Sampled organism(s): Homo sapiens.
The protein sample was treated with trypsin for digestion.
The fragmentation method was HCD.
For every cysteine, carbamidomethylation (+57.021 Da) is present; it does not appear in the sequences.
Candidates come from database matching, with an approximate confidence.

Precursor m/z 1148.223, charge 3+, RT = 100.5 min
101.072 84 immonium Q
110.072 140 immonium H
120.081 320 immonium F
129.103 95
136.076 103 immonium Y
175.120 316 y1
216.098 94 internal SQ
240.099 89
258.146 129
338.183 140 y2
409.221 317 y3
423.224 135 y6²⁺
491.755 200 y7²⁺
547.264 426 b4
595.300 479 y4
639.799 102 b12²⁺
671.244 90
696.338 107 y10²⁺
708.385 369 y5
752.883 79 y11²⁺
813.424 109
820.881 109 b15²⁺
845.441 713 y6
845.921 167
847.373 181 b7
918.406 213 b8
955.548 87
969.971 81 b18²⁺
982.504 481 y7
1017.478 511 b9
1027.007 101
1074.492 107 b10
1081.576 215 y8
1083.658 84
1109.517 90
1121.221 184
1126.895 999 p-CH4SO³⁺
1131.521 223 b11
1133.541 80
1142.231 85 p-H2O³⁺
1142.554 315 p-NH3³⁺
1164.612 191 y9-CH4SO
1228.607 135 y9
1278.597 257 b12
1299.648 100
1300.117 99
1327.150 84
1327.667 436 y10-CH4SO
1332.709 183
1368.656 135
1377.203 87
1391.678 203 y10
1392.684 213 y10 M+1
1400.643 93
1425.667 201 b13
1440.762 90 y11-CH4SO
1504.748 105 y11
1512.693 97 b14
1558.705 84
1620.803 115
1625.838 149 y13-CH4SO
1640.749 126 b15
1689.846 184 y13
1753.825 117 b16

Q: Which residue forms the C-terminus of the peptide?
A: Residue: arginine (R).

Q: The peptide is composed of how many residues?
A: The peptide is 29 residues long.

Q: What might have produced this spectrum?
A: FRQDGNEAVGGFFSQIGQLYM[Oxidation]VHHLWAYR, 0.99

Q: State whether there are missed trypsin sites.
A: 1 found, after R2.

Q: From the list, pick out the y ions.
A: y1, y2, y3, y4, y5, y6, y7, y8, y9, y10, y11 and y13.

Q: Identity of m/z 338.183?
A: m/z 338.183, ion y2, the last 2 residues (YR), charge 1+.